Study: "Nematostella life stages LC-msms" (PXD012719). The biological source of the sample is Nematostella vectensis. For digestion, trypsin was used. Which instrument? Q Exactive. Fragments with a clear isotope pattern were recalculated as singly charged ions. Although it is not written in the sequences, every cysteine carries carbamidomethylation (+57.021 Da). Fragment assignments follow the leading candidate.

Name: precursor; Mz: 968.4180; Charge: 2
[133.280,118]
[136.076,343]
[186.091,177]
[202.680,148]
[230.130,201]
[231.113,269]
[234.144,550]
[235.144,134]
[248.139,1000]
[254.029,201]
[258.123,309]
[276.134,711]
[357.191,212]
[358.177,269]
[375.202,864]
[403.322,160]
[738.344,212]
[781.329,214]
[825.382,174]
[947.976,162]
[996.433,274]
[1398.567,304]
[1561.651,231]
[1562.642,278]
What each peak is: y2 +SK 234.144, y6 738.344, y7 +S 825.382, y9 +GN 996.433, y13 1398.567, y14 +Y 1561.651, y14++ 781.329, b2 +QF 276.134, b3 +V 375.202, b2-H2O 258.123, b3-H2O 357.191, b3-NH3 358.177, a2 248.139, imm. Y 136.076, y14 isotope 1562.642
Likeliest peptide: QFVYGGCQGNSNNFESK
Match confidence: very likely
Lower-ranked matches: none
Calculated mass: 1934.8217 Da; Precursor error: -0.1 ppm; Bond coverage: 7 of 16; From protein: BPTI/Kunitz inhibitor domain-containing protein (NEMVEDRAFT_v1g103377, A7S3T1); Position in protein: 29-45; Residues whose order the peaks leave open: Q1-F2, G5-Q8, G9-N10, N12-E15, S16-K17